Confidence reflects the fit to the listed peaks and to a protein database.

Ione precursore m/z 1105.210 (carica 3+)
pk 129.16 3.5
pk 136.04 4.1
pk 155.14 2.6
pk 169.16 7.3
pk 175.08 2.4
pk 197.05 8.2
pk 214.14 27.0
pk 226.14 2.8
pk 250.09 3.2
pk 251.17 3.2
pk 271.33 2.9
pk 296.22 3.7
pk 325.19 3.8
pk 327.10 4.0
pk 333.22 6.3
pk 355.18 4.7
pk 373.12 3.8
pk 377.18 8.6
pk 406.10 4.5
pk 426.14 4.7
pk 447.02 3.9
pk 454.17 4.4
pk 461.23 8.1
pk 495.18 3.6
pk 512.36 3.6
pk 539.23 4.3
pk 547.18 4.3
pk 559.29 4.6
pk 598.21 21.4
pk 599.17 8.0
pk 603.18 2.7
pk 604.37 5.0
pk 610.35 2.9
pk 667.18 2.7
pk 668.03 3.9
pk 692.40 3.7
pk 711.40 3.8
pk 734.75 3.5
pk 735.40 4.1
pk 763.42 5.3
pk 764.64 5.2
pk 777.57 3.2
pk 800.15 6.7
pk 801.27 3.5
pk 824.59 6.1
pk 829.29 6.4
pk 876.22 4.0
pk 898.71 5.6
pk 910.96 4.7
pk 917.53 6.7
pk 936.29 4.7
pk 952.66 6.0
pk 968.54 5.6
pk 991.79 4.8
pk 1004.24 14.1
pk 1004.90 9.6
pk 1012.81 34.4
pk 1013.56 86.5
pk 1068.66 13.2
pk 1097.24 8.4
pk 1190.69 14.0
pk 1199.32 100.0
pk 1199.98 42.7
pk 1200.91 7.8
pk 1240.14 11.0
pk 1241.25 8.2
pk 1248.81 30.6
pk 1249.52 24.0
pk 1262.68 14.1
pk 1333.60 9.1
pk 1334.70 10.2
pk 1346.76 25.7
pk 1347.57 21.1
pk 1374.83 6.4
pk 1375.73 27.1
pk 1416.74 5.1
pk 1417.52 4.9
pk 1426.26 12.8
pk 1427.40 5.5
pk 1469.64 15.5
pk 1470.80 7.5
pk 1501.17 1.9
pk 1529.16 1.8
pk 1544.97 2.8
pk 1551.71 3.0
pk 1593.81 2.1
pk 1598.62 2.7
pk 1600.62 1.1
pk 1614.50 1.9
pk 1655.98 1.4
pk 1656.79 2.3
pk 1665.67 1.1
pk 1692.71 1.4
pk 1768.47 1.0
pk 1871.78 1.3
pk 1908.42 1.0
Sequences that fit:
1) VNYSTGPVVWGEPGTNGQHAFYQLIHQGTR: high
Modifications: none; Chemical formula: C149H217N43O44; Explained intensity: 44%; Bonds covered: 15 of 29; Protein: Glucose-6-phosphate isomerase (gpi.L, A0A1L8GL32); Organism: Xenopus laevis; Neutral mass: 3312.608 Da; Order not fixed by the main ion series: V1-N2, S4-G6, P7-V8, W10-E12, P13-H19, F21-Y22, G28-T29
Ions assigned:
  136.04 imm(Y)
  175.08 y1
  197.05 b2-NH3
  214.14 b2
  333.22 y3
  377.18 b3
  461.23 y4
  547.18 b5-H2O
  598.21 y5
  599.17 y5 isotope
  711.40 y6
  824.59 y7
  917.53 b9
  952.66 y8
  1004.24 y18-H2O++
  1012.81 y18++
  1068.66 y19-H2O++
  1097.24 y20-H2O++
  1199.32 y21++
  1248.81 y22++
  1262.68 y10
  1333.60 y11
  1346.76 y24++
  1416.74 y26-H2O++
  1469.64 y27++

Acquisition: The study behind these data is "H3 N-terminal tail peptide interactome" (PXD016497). The sample was sourced from Xenopus laevis. Conditions of this sample: material: egg extract; extract: biotinylated H3.3 N-terminal tail peptide pull-down, streptavidin beads. Digestion protease: trypsin. Note that the data were acquired on Orbitrap Fusion with HCD fragmentation. Fragment tolerance: 0.5 m/z.